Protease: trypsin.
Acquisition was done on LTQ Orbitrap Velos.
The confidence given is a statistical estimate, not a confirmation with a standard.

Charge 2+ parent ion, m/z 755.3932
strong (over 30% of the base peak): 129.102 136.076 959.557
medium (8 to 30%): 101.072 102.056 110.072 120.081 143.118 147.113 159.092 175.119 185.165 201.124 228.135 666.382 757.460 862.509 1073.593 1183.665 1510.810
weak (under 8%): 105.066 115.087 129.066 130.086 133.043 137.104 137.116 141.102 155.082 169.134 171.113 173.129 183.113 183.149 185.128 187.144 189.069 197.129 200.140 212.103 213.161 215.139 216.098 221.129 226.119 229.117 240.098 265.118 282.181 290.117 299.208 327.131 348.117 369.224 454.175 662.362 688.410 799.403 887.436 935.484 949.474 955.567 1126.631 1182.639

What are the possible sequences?
GMTFNPPVPSVTPR[Label:13C(6)15N(4)], probability 99%

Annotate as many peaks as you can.
959.557,y9
120.081,immonium F
666.382,y6
862.509,y8
1073.593,y10
185.128,y1
290.117,b3
282.181,y2
189.069,b2

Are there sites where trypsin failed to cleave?
No missed sites.

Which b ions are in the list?
b2 and b3.

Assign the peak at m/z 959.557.
Identity of m/z 959.557: y9 - the last 9 residues (PPVPSVTPR), charge 1+.

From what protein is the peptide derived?
Nucleolar complex protein 3 homolog (NOC3L, A0A8V0Z576), residues 737 to 750.